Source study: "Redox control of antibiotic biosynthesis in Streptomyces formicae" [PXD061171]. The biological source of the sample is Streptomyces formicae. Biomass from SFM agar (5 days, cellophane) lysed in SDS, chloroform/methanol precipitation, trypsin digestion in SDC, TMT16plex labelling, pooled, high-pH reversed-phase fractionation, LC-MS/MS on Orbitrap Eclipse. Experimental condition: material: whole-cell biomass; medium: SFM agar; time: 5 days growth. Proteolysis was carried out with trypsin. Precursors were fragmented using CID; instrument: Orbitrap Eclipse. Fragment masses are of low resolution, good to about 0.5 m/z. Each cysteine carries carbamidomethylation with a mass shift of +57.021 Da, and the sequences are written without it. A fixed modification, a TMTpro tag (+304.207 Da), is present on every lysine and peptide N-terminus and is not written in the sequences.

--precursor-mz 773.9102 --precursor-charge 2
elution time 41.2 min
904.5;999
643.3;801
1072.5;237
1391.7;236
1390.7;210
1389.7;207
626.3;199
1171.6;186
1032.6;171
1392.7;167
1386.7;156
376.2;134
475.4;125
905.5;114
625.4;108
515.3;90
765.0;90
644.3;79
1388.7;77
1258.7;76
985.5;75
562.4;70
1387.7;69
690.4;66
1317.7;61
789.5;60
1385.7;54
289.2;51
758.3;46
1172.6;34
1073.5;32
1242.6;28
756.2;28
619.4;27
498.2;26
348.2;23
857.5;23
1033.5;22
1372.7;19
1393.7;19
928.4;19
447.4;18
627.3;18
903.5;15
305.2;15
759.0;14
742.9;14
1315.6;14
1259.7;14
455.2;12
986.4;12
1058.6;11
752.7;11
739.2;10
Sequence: AVSGAVDQPEGGR (prob. 0.99)
Intensity explained: 74%
Bonds covered: 10 of 12
Protein: Toxin-antitoxin system HicB family antitoxin (KY5_5707, A0A291QH09)
Species: Streptomyces formicae
Neutral mass: 1545.806 Da
What each peak is: {"y3": 289.2, "y5": 515.3, "y6": 643.3, "y7": 758.3, "y8": 857.5, "y10": 985.5, "y11": 1072.5, "y12": 1171.6, "b1": 376.2, "b2": 475.4, "b3": 562.4, "b4": 619.4, "b5": 690.4, "b6": 789.5, "b7": 904.5, "b8": 1032.6, "b10": 1258.7, "b12": 1372.7, "y5-NH3": 498.2, "y6-H2O": 625.4, "y6-NH3": 626.3, "a1": 348.2, "a2": 447.4, "prec-H2O++": 765.0, "y6-NH3 isotope": 627.3, "y6 isotope": 644.3, "b7 isotope": 905.5, "y10 isotope": 986.4, "b8 isotope": 1033.5, "y11 isotope": 1073.5, "y12 isotope": 1172.6, "b10 isotope": 1259.7}